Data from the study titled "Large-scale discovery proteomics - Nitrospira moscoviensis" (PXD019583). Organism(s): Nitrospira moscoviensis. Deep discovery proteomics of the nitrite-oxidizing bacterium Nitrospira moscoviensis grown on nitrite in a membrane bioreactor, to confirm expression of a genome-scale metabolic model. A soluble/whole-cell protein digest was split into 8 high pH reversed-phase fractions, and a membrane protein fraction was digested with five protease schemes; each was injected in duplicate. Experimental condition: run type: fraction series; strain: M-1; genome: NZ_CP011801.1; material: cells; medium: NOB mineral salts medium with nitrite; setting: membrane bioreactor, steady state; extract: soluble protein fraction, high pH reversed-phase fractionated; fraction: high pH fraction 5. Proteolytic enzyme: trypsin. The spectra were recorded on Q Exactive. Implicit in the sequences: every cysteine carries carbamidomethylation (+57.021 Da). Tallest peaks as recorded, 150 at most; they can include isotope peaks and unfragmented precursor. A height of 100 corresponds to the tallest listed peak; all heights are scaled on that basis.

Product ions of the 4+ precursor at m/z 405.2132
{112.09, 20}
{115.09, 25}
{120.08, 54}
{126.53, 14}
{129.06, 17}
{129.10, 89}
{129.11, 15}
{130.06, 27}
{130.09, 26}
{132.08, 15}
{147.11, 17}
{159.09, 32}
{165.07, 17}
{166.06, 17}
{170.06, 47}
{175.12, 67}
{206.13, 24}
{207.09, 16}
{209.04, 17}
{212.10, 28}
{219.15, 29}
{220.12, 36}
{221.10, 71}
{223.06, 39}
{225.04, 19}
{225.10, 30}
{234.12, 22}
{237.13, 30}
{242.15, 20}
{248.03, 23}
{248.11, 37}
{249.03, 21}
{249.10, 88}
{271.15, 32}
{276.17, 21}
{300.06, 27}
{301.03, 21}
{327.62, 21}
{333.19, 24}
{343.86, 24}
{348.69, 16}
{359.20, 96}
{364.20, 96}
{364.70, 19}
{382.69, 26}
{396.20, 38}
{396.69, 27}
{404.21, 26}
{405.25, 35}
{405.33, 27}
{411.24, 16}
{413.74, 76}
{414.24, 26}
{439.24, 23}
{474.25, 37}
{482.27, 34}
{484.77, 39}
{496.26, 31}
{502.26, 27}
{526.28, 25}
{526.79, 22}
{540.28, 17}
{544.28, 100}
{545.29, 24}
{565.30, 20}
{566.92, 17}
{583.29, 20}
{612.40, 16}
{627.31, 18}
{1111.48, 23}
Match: GGRPAESHVPRPAMR
Est. probability: 0.99
Chemical formula: C67H112N26O19S
Theoretical neutral mass: 1616.8318 Da
Mass error: -5.0 ppm
Cleavages seen: 7 of 14
From protein: Lon protease (lon, A0A0K2GGH6)
Protein positions: 813-827
Measured neutral mass: 1616.824 Da
Assignments: 175.12 y1; 474.25 y4; 364.20 y6++; 413.74 y7++; 276.17 y7+++; 482.27 y8++; 271.15 b3; 439.24 b5; 411.24 a5; 112.09 imm R-NH3; 364.70 y6++ M+1